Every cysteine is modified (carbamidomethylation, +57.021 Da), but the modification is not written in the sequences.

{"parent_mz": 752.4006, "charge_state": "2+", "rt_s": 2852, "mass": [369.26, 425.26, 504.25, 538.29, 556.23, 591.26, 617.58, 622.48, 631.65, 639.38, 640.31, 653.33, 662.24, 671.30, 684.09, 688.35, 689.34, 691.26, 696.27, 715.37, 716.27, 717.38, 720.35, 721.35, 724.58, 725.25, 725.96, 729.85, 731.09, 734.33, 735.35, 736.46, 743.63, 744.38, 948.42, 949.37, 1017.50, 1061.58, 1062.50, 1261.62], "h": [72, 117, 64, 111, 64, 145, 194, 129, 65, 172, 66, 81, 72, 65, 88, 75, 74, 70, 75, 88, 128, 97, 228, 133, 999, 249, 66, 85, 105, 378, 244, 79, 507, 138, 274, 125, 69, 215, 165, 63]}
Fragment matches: 743.63 [p-H2O²⁺] | 948.42 [y8] | 720.35 [y6] | 1061.58 [y9] | 1062.50 [y9+i] | 591.26 [y5] | 721.35 [y6+i] | 622.48 [y11-H2O²⁺] | 949.37 [y8+i] | 425.26 [b4-H2O] | 538.29 [b5-H2O] | 653.33 [b6-H2O] | 671.30 [b6] | 631.65 [y11²⁺] | 504.25 [y4] | 556.23 [b5] | 1261.62 [y11]
Peptide: ELTVIDLESEISR
Confidence: 0.99
Modifications: none
Calculated monoisotopic mass: 1502.7828 Da
Share of listed intensity explained: 41%
Backbone bonds with an ion: 7 of 12
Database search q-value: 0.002
Cleavage: one end was not made by the enzyme

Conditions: Sample details: run type: standard; material: synthetic tryptic peptide pool. The peptide ions were fragmented by CID; the mass spectrometer was Orbitrap Fusion ETD. Fragment masses are of low resolution, good to about 0.5 m/z. The sample consists of synthetic peptides.